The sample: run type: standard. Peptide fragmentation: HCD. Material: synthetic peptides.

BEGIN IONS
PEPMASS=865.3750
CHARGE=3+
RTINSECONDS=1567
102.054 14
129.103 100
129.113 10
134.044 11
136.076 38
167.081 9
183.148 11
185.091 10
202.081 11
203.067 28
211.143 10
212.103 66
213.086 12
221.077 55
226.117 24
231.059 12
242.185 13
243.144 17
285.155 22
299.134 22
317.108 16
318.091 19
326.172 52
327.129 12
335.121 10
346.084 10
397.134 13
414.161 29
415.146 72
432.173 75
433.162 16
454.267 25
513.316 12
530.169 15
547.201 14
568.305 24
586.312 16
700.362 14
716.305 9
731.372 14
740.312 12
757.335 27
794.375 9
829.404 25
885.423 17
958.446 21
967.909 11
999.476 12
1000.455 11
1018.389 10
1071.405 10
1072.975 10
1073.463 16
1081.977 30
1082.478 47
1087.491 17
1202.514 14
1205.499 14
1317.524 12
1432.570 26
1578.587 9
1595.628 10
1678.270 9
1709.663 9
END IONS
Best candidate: LKGASENEEEDDDYNKPLDPNSD
Probability correct: 99%
Mods: none; Elemental formula: C106H160N28O48; Theoretical neutral mass: 2593.0940 Da; Precursor mass error: +3.5 ppm; Intensity explained: 80%; Bonds covered: 18 of 22; Observed mass: 2593.103 Da; Order not fixed by the main ion series: L1-K2, G3-E6
Peak assignments: [(102.054, "imm. E"), (134.044, "y1"), (136.076, "imm. Y"), (183.148, "int(PL-CO)"), (185.091, "int(DP-CO)"), (202.081, "int(NS)"), (203.067, "y2-H2O"), (211.143, "int(PL)"), (212.103, "int(PN)"), (213.086, "int(DP)"), (221.077, "y2"), (231.059, "int(DD)"), (242.185, "b2"), (243.144, "int(NK)"), (285.155, "b6-NH3 2+"), (299.134, "int(PNS)"), (317.108, "y3-H2O"), (318.091, "y3-NH3"), (326.172, "int(PLD)"), (327.129, "int(DPN)"), (335.121, "y3"), (346.084, "int(DDD)"), (414.161, "y4-H2O"), (415.146, "y4-NH3"), (432.173, "y4"), (454.267, "int(KPLD)"), (530.169, "y5-NH3"), (547.201, "y5"), (568.305, "b6-H2O"), (586.312, "b6"), (700.362, "b7"), (740.312, "y7-NH3"), (757.335, "y7"), (829.404, "b8"), (885.423, "y8"), (958.446, "b9"), (967.909, "b17 2+"), (999.476, "y9"), (1072.975, "b19-H2O 2+"), (1073.463, "b19-NH3 2+"), (1081.977, "b19 2+"), (1082.478, "b19 2+ isotope"), (1087.491, "b10"), (1202.514, "b11"), (1317.524, "b12"), (1432.570, "b13"), (1578.587, "b14-NH3"), (1595.628, "b14"), (1709.663, "b15")]